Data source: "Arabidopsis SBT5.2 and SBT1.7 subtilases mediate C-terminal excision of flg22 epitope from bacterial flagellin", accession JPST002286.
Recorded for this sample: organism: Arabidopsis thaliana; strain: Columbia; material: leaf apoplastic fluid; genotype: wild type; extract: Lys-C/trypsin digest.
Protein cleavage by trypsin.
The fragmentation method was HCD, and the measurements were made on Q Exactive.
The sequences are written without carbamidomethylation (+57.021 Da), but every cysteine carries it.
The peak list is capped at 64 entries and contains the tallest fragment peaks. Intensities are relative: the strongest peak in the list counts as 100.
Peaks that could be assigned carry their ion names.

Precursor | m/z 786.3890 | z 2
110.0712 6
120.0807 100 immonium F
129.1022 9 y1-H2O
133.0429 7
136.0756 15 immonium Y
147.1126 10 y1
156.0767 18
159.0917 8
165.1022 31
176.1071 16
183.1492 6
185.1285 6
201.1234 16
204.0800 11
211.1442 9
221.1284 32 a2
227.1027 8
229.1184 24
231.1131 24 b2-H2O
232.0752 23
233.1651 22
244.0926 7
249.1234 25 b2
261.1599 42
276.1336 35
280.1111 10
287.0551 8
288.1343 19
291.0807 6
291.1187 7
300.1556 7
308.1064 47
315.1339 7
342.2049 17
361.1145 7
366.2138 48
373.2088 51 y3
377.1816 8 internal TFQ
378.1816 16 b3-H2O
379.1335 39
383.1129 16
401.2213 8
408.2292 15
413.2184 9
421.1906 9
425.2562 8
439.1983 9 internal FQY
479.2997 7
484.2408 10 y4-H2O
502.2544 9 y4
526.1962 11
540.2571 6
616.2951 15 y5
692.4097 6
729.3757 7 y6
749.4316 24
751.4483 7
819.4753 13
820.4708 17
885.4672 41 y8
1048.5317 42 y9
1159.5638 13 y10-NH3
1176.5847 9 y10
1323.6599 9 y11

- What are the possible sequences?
  FTFQYVGLNEPEK - near certain, 99%

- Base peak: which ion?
  That peak, m/z 120.0807, is immonium F: the immonium ion of phenylalanine.